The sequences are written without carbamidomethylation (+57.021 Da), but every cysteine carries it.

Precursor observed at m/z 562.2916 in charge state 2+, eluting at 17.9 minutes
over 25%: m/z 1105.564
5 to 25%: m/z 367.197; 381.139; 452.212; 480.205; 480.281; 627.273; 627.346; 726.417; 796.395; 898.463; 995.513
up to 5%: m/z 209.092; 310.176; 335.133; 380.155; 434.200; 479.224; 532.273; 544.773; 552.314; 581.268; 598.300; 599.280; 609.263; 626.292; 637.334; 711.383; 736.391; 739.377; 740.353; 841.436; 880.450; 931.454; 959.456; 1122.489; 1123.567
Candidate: QPGDVFIGYK (99%)
Mods: none
Formula: C53H78N12O15
Monoisotopic mass: 1122.5710 Da
Precursor error: -2.1 ppm
Matched intensity: 52%
Bond coverage: 8 of 9
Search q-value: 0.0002
From protein: Phosphoribosylformylglycinamidine cyclo-ligase (Amuc_0457, B2UNI3)
Position in protein: 176-185
Organism: Akkermansia muciniphila
Measured neutral mass: 1122.569 Da
Termini: one end was not made by the enzyme
Identified fragments: 209.09 b2-NH3 | 310.18 y2 | 367.20 y3 | 380.16 b4-H2O | 381.14 b4-NH3 | 479.22 b5-H2O | 480.21 b5-NH3 | 480.28 y4 | 626.29 b6-H2O | 627.27 b6-NH3 | 627.35 y5 | 726.42 y6 | 739.38 b7-H2O | 740.35 b7-NH3 | 796.40 b8-H2O | 841.44 y7 | 880.45 y8-H2O | 898.46 y8 | 959.46 b9-H2O | 995.51 y9 | 1123.57 precursor

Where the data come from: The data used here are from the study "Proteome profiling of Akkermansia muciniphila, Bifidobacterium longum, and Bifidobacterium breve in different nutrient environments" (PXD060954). This one is from Akkermansia muciniphila ATCC BAA-835. The digest was prepared with trypsin. Recorded on timsTOF Pro.